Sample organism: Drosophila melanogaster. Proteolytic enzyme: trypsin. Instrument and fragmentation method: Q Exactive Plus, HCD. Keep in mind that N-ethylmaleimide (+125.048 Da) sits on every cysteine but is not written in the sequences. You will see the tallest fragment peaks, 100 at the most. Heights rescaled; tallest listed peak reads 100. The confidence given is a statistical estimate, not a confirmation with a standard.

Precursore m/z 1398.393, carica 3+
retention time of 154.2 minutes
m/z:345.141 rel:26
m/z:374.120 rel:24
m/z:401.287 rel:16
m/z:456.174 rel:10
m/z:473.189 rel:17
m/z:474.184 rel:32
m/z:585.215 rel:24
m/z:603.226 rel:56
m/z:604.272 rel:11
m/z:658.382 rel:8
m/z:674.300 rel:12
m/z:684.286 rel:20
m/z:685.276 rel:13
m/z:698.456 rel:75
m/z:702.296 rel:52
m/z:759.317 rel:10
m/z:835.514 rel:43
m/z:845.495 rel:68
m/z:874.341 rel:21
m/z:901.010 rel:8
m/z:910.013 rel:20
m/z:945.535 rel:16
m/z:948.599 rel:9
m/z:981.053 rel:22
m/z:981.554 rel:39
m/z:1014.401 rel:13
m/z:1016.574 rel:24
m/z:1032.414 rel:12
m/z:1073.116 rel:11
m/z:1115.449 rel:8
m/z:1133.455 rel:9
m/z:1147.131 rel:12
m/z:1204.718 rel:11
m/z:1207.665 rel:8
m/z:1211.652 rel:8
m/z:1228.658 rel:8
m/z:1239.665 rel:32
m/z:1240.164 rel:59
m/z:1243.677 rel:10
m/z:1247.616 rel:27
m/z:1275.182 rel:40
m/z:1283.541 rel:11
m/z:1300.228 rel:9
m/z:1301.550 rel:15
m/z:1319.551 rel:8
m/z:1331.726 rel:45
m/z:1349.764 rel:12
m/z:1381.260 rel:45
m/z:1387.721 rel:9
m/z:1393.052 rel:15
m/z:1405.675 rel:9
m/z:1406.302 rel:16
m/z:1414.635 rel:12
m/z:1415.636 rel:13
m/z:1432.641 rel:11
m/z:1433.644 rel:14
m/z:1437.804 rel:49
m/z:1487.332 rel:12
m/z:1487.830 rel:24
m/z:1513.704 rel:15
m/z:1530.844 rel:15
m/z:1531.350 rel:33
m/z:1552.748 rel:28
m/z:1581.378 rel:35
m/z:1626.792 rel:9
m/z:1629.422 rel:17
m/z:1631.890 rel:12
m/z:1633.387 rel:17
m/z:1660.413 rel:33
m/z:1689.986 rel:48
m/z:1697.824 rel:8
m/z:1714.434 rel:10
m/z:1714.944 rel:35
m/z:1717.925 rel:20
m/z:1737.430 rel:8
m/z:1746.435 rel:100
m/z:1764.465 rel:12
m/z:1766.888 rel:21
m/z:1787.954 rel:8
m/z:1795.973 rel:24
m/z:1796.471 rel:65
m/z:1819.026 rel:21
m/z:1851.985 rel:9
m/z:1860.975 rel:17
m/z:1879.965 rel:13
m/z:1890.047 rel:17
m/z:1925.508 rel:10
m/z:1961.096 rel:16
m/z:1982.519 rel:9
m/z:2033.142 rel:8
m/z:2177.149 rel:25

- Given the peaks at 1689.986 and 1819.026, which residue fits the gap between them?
  The separation is 129.040, consistent with glutamate (E) at residue mass 129.043.

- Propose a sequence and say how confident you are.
  TQDEEVGDGTTSVIVLAGEM(ox)LAAAEPFLQQQIHPTVIIR (prob. 99%)

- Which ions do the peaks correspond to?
  1746.435 -> y33²⁺ | 698.456 -> y6 | 845.495 -> y14²⁺ | 1796.471 -> y34²⁺ M+1 | 1240.164 -> y22²⁺ M+1 | 603.226 -> b5 | 702.296 -> b6 | 1437.804 -> y26²⁺ | 1689.986 -> y14 | 1331.726 -> y24²⁺ | 1381.260 -> y25²⁺ | 835.514 -> y7 | 1275.182 -> y23²⁺ | 981.554 -> y17²⁺ M+1 | 1714.944 -> y33-CH4SO²⁺ M+1 | 1581.378 -> y29²⁺ | 1531.350 -> y28²⁺ M+1 | 1660.413 -> y31²⁺ | 474.184 -> b4 | 1239.665 -> y22²⁺ | 345.141 -> b3 | 585.215 -> b5-H2O | 374.120 -> int(DEE) | 1487.830 -> y27²⁺ M+1 | 1016.574 -> y18²⁺ | 1795.973 -> y34²⁺ | 981.053 -> y17²⁺ | 874.341 -> b8 | 1819.026 -> y15 | 910.013 -> y15²⁺ | 1717.925 -> y32²⁺ | 684.286 -> b6-H2O | 473.189 -> int(DEEV) | 1890.047 -> y16 | 945.535 -> y16²⁺ | 401.287 -> y3 | 1961.096 -> y17 | 1530.844 -> y28²⁺ | 1513.704 -> b15-H2O | 1301.550 -> b13-H2O | 1433.644 -> b14 M+1 | 685.276 -> b6-NH3 | 1014.401 -> b10-H2O | 1415.636 -> b14-H2O M+1 | 674.300 -> a6 | 1631.890 -> y30²⁺ | 1487.332 -> y27²⁺ | 1032.414 -> b10 | 1414.635 -> b14-H2O | 1204.718 -> y10 | 1432.641 -> b14 | 1073.116 -> y19²⁺ | 759.317 -> b7 | 1714.434 -> y33-CH4SO²⁺ | 456.174 -> b4-H2O | 1851.985 -> y35-NH3²⁺ | 1982.519 -> y37²⁺ | 948.599 -> y8 | 1626.792 -> b16-H2O | 1133.455 -> b11 | 1207.665 -> y22-CH4SO²⁺ | 1319.551 -> b13 | 1697.824 -> b17-H2O | 1115.449 -> b11-H2O | 1737.430 -> y33-H2O²⁺ | 901.010 -> y15-H2O²⁺ | 658.382 -> y11-NH3²⁺

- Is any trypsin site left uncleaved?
  None present.

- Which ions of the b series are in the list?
  b3, b4, b5, b6, b7, b8, b10, b11, b13 and b14.